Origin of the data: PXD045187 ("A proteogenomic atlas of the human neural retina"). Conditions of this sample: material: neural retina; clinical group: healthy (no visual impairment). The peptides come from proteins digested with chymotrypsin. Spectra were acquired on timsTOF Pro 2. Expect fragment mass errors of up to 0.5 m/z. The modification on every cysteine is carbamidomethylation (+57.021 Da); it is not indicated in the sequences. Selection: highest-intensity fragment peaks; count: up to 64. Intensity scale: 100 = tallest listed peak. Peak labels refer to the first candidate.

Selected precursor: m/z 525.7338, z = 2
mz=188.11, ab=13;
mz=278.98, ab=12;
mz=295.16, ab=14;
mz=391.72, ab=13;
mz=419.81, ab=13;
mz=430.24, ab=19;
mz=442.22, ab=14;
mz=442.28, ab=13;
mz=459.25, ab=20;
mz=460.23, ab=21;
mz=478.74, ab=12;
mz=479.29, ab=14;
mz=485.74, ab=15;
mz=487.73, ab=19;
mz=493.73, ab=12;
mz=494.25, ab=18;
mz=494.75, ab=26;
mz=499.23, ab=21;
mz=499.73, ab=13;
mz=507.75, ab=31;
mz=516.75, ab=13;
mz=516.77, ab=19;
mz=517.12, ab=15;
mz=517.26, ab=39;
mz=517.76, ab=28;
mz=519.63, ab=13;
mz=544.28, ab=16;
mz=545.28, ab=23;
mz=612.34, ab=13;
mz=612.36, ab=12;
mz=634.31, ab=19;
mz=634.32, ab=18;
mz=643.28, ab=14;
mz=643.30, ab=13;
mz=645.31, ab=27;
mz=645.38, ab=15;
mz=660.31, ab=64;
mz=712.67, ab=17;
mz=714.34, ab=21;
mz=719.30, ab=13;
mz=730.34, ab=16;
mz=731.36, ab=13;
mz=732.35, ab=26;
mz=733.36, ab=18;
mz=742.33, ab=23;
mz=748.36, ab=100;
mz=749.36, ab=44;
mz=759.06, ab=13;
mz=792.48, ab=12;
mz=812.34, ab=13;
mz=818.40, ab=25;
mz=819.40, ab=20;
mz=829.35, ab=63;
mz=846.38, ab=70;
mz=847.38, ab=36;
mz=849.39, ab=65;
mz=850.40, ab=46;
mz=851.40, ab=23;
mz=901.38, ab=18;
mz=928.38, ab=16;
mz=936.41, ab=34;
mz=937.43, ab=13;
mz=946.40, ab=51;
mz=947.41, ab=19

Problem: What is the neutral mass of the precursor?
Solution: 1049.453 Da, obtained as 2 × (m/z − 1.00728).

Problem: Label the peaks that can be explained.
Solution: 634.31 [y4]; 748.36 [y5 +N]; 849.39 [y6 +T]; 936.41 [y7 +S]; 545.28 [b5]; 660.31 [b6 +D]; 846.38 [b7 +W]; 730.34 [y5-H2O]; 643.28 [b6-NH3]; 829.35 [b7-NH3]; 516.77 [parent-H2O++]; 749.36 [y5 isotope]; 847.38 [b7 isotope]; 850.40 [y6 isotope]; 937.43 [y7 isotope]

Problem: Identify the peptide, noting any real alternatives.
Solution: NSTNKDWW
Probability: 99%
Close rivals: none found

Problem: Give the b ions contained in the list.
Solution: b5, b6 and b7.

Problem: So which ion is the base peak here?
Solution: The peak at m/z 748.36 is assigned to y5, which represents the last 5 residues (NKDWW), charge 1+.

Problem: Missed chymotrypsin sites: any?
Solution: 1 skipped, after W7.